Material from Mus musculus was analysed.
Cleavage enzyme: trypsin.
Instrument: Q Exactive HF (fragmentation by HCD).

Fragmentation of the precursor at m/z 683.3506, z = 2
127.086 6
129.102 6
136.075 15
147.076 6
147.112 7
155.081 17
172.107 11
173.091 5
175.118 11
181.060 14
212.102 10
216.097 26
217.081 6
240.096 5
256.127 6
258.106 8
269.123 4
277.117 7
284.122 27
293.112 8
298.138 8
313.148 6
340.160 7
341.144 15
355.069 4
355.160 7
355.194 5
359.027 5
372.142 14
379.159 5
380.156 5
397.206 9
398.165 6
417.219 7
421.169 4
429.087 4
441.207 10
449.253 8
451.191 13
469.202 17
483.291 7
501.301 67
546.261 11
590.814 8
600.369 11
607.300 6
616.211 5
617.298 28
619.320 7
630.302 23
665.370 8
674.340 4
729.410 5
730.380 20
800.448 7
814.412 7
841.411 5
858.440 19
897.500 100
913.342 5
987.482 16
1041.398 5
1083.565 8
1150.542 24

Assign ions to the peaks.
129.10: y1-18, 147.11: y1, 212.10: int(GGP), 256.13: int(PGT), 269.12: int(GGPG), 284.12: int(PGE), 298.14: int(EPA), 340.16: b5, 341.14: int(GPGE), 355.16: int(GEPA), 355.19: int(VPGT), 397.21: int(PAEV), 441.21: a6, 449.25: y9^2+, 451.19: b6-18, 469.20: b6, 483.29: y5-18, 501.30: y5, 590.81: y12^2+, 600.37: y6, 619.32: y13^2+, 674.34: prec-18^2+, 729.41: y7, 800.45: y8, 897.50: y9, 1083.57: y11

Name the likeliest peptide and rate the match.
AGGPGEPAEVPGTVK
Assignment confidence: 99%